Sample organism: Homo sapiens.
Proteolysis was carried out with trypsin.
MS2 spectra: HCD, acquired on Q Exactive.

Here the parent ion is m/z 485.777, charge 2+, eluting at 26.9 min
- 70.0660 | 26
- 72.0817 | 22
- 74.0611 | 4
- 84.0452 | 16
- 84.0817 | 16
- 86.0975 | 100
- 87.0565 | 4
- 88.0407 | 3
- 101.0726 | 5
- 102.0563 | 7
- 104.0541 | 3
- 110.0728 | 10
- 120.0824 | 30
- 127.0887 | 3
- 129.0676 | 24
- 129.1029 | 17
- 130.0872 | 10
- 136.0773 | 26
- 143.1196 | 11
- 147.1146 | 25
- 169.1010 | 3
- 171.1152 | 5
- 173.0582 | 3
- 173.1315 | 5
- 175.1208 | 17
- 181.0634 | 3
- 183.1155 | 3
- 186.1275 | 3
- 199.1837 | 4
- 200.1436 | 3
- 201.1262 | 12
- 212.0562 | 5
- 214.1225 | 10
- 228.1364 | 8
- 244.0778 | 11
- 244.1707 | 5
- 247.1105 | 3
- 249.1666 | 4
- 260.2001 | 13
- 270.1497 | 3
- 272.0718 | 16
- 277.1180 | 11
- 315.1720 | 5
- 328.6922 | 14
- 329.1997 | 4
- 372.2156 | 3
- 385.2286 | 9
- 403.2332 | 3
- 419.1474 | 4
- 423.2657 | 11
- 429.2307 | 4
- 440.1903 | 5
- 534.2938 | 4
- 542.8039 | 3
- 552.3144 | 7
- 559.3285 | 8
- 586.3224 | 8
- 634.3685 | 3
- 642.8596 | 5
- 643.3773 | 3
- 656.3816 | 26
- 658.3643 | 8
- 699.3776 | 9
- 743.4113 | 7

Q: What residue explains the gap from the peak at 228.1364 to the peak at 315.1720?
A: They sit 87.0356 apart, and that matches serine (S) (residue mass 87.0320).

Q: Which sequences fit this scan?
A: GGLSPGVLDR, very high

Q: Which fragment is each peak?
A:
m/z 70.0660: imm(P)
m/z 72.0817: imm(V)
m/z 86.0975: imm(L/I)
m/z 87.0565: a2
m/z 88.0407: imm(D)
m/z 175.1208: y1
m/z 200.1436: a3
m/z 228.1364: b3
m/z 315.1720: b4
m/z 328.6922: y6^2
m/z 372.2156: y7^2
m/z 385.2286: y3-H2O
m/z 403.2332: y3
m/z 559.3285: y5
m/z 656.3816: y6
m/z 743.4113: y7

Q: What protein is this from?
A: General transcription factor IIH subunit 4 (GTF2H4, Q92759), residues 24 to 33.

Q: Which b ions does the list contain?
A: b3 and b4.

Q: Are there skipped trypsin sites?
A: Missed sites: 0.

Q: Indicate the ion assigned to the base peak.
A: The signal at m/z 86.0975 is annotated imm(L/I): the immonium ion of leucine or isoleucine.